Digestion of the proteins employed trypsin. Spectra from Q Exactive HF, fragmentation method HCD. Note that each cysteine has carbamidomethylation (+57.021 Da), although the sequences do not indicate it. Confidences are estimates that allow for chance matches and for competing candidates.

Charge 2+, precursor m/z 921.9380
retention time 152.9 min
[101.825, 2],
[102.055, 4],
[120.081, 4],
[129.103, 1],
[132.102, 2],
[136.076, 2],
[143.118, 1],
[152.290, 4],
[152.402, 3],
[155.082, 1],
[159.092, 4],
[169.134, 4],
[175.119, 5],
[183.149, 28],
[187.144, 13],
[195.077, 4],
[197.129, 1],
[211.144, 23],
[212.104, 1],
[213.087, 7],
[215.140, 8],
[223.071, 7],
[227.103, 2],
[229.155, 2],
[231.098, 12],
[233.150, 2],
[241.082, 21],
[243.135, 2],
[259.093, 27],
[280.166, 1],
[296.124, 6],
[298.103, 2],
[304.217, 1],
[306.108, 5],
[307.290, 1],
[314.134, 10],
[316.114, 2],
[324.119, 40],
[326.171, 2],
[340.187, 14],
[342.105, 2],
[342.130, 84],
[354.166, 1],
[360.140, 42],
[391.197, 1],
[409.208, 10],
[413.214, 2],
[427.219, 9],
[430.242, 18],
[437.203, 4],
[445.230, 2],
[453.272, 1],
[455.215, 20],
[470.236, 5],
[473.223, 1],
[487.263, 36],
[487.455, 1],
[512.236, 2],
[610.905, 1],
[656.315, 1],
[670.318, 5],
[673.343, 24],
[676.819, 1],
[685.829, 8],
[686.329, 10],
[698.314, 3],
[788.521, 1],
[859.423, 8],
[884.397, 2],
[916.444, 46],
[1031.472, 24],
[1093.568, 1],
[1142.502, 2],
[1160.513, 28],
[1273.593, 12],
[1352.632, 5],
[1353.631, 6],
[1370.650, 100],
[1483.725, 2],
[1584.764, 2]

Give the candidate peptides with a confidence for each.
EETLPLEDGWWGPGTR
Conf.: 99%
Next best: -

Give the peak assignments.
a1 at 102.06, int. GP at 155.08, imm W at 159.09, y1 at 175.12, int. LP-CO at 183.15, int. TL-CO at 187.14, int. TL-H2O at 197.13, int. LP at 211.14, int. GPG at 212.10, int. TL at 215.14, a2 at 231.10, b2-H2O at 241.08, int. LE at 243.14, b2 at 259.09, int. PLE at 340.19, b3-H2O at 342.13, b3 at 360.14, y4-NH3 at 413.21, y4 at 430.24, a4 at 445.23, int. LPLE at 453.27, b4-H2O at 455.22, y5-NH3 at 470.24, b4 at 473.22, y5 at 487.26, int. PLEDG at 512.24, y6-NH3 at 656.32, y6 at 673.34, y12-H2O++ at 676.82, y12++ at 685.83, y12++ M+1 at 686.33, int. PLEDGW at 698.31, y7 at 859.42, y8 at 916.44, y9 at 1031.47, y10-H2O at 1142.50, y10 at 1160.51, y11 at 1273.59, y12-H2O at 1352.63, y12-NH3 at 1353.63, y12 at 1370.65, y13 at 1483.73